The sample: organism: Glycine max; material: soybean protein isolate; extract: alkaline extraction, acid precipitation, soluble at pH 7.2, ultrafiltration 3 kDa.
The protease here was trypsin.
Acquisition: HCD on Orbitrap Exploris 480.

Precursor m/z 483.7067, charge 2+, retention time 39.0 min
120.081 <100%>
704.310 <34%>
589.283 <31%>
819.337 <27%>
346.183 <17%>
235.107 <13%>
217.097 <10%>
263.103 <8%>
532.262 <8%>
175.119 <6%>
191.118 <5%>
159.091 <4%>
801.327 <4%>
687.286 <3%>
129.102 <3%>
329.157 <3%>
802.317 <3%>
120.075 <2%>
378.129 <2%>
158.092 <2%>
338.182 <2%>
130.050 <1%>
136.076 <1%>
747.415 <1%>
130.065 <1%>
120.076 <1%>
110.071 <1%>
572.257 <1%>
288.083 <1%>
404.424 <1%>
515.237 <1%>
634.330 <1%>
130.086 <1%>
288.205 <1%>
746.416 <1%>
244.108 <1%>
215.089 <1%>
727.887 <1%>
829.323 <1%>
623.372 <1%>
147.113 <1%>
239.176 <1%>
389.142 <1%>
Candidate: FDDGWGNR [confident]
Modifications: none | Precursor error: -0.3 ppm | Explained intensity: 86% | Bonds covered: 6 of 7 | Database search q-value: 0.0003 | Protein match: Calreticulin (LOC100811997, I1NF03) | Protein positions: 34-41 | Species: Glycine max | Observed mass: 965.399 Da
Peak annotations: imm(F) at 120.08; y1-NH3 at 158.09; imm(W) at 159.09; y1 at 175.12; a2 at 235.11; internal-GW at 244.11; b2 at 263.10; internal-DDG at 288.08; y3-NH3 at 329.16; y3 at 346.18; b3 at 378.13; y4-NH3 at 515.24; y4 at 532.26; y5-NH3 at 572.26; y5 at 589.28; y6-NH3 at 687.29; y6 at 704.31; y7-H2O at 801.33; y7-NH3 at 802.32; y7 at 819.34